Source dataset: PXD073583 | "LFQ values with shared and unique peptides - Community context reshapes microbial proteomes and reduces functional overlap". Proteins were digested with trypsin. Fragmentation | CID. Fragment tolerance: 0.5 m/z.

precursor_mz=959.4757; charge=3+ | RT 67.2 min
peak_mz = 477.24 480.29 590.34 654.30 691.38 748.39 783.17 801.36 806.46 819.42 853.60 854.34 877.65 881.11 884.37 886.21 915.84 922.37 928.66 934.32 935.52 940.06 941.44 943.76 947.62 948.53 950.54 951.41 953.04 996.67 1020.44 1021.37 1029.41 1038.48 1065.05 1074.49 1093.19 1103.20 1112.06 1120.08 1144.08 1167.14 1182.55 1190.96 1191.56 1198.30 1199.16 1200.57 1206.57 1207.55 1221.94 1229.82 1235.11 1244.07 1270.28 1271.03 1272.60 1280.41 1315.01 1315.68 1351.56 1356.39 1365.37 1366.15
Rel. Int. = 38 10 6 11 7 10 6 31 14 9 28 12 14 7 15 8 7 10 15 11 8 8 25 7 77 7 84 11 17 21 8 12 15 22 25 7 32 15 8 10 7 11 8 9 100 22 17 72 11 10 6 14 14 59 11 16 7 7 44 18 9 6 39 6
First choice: IDAPEGAFPQGTTAVVTEASDAGTISAATK
Probability: 0.90
PTMs: none
Monoisotopic mass: 2875.4087 Da
Precursor error: -1.2 ppm
Matched intensity: 47%
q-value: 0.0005
Source protein: Listeria/Bacterioides repeat-containing protein (SAMN02745229_03511, A0A1M6DFM6)
Species: Butyrivibrio fibrisolvens
Stretches of unproven order: I1-A7, P9-A19
Matched peaks:
| m/z | ion |
|---|---|
| 477.24 | y5 |
| 590.34 | y6 |
| 654.30 | b7 |
| 691.38 | y7 |
| 748.39 | y8 |
| 801.36 | b8 |
| 819.42 | y9 |
| 928.66 | b19^2+ |
| 934.32 | y10 |
| 1020.44 | b21-H2O^2+ |
| 1021.37 | y11 |
| 1038.48 | y22^2+ |
| 1065.05 | b22^2+ |
| 1074.49 | y12-H2O |
| 1103.20 | y23-H2O^2+ |
| 1112.06 | y23^2+ |
| 1144.08 | b24^2+ |
| 1191.56 | b25-H2O^2+ |
| 1200.57 | b25^2+ |
| 1235.11 | b26-H2O^2+ |
| 1244.07 | b26^2+ |
| 1315.01 | b28^2+ |
| 1365.37 | b29^2+ |